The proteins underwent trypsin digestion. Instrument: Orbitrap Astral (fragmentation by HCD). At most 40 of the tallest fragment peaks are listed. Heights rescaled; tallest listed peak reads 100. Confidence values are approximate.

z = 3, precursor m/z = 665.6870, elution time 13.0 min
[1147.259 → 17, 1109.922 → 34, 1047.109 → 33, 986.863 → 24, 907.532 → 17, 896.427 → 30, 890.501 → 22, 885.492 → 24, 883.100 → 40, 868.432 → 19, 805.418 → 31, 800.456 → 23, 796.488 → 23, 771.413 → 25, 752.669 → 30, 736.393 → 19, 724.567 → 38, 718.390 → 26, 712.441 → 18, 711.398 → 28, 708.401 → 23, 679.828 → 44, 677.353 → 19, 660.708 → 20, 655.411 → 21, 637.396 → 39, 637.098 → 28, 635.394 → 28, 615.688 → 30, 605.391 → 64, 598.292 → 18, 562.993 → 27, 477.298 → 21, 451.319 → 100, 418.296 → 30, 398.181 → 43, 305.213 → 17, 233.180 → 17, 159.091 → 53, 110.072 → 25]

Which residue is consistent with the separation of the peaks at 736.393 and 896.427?
The match is cysteine (C) with carbamidomethylation: gap 160.034, residue mass 160.031.

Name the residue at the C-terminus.
Lysine, K.

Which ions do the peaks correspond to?
451.319	y1
637.396	y2
800.456	y3
418.296	b1
736.393	b4
896.427	b5
718.390	b4-H2O
708.401	a4
868.432	a5
159.091	imm(W)
305.213	cleaved tag

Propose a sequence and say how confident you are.
(tmtpro)-LC(cam)ASC(cam)WIYWK(tmtpro) (confidence 0.99)

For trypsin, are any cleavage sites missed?
No missed cleavages.

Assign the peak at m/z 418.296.
The ion b1 accounts for m/z 418.296: the first residue (L), charge 1+.

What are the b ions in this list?
b1, b4 and b5.